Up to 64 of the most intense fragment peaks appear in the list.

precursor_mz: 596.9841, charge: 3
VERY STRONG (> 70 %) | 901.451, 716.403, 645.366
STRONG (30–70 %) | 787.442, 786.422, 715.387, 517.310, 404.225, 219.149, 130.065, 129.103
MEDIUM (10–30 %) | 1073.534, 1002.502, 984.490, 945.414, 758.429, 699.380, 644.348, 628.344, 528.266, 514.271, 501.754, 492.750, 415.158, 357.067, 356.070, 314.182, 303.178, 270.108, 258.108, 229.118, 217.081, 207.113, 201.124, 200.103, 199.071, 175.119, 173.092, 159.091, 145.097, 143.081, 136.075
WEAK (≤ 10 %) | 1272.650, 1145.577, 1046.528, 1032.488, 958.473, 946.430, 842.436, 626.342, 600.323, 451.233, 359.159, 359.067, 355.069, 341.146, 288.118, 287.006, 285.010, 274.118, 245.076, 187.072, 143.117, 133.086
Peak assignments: [(175.119, "y(1)+"), (303.178, "y(2)+"), (404.225, "y(3)+"), (517.310, "y(4)+"), (645.366, "y(5)+"), (716.403, "y(6)+"), (787.442, "y(7)+"), (1145.577, "y(11)+"), (644.348, "b(5)+"), (715.387, "b(6)+"), (786.422, "b(7)+"), (901.451, "b(8)+"), (451.233, "b(8)++"), (1002.502, "b(9)+"), (501.754, "b(9)++"), (1073.534, "b(10)+"), (628.344, "y(5)-NH3+"), (314.182, "y(5)-H2O++"), (699.380, "y(6)-NH3+"), (626.342, "b(5)-H2O+"), (984.490, "b(9)-H2O+"), (492.750, "b(9)-H2O++"), (528.266, "b(10)-H2O++"), (758.429, "a(7)+"), (143.081, "AA internal"), (145.097, "TA-CO internal"), (173.092, "TA internal"), (187.072, "AD internal"), (199.071, "DT-H2O internal"), (200.103, "AQ internal"), (217.081, "DT internal"), (258.108, "AAD internal"), (270.108, "ADT-H2O internal"), (274.118, "SW internal"), (288.118, "ADT internal"), (359.159, "TAAD internal"), (159.091, "Imm-W")]
Proposed sequence: LRSWTAADTAAQITQR
Estimated confidence: 0.99
Mods: none
Molecular formula: C76H125N25O25
Precursor mass error: +1.5 ppm
Precursor neutral mass: 1787.930 Da
Residues the ladder does not order: L1-T5

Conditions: Organism of origin: Homo sapiens. The sample: material: EBV-transformed B cell line, HLA-DQ peptidome. Note that the peptides were measured with no protease digestion. Spectra from Q Exactive, fragmentation method HCD.